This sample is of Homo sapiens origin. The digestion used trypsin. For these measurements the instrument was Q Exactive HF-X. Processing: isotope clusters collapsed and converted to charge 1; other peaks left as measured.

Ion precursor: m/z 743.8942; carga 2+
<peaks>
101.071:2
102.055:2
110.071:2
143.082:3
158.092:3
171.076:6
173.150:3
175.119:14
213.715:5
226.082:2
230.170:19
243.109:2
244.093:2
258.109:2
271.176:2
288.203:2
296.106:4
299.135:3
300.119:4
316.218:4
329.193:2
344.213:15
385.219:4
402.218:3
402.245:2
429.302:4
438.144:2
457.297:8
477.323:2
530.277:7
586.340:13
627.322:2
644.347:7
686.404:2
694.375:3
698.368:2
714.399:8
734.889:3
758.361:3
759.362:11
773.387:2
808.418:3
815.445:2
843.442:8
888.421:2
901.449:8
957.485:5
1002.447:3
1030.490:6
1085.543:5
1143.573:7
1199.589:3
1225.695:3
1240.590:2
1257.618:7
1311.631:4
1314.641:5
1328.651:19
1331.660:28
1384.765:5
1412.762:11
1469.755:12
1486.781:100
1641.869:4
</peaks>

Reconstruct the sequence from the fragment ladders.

From precursor m/z 743.8942 and charge 2+, the neutral mass comes to 1485.774 Da.

The y ions, taken from the C-terminus, build up from water plus a proton (19.018):
y1 175.119: +156.101 = R
y2 288.203: +113.084 = L/I
y3 402.245: +114.042 = N
y5 644.347: +242.102 = a gap that fits N + Q (order open)
y6 773.387: +129.040 = E
y7 901.449: +128.062 = Q
y8 1030.490: +129.041 = E
y9 1143.573: +113.083 = L/I
MH+ - last y ion: 343.21 = N with the terminal +229.16

b series, reading in from the N-terminus, initial value a proton (1.007):
b1 344.213: +343.206 = N with the terminal +229.16
b2 457.297: +113.084 = L/I
b3 586.340: +129.043 = E
b4 714.399: +128.059 = Q
b5 843.442: +129.043 = E
b6 957.485: +114.043 = N
b7 1085.543: +128.058 = Q
b8 1199.589: +114.046 = N
From the final b ion to the whole peptide (MH+ minus water): 269.18 = a gap that fits L/I + R (order open)

Record: peptide (+229.16)-NLEQENQNLR, matched; mass 1485.774 Da, calculated. Caveat: nothing in these steps tells L from I.

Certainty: very strong, 99%
What each peak is:
  1486.781 p
  230.170 intact tag
  344.213 b1
  175.119 y1
  586.340 b3
  901.449 y7
  457.297 b2
  843.442 b5
  714.399 b4
  1143.573 y9
  644.347 y5
  1030.490 y8
  957.485 b6
  1085.543 b7
  429.302 a2
  316.218 a1
  385.219 y3-NH3
  1199.589 b8
  158.092 y1-NH3
  734.889 p-H2O(2+)
  627.322 y5-NH3
  288.203 y2
  773.387 y6
  271.176 y2-NH3
  101.071 immonium Q
  815.445 a5
  686.404 a4
  402.245 y3
  102.055 immonium E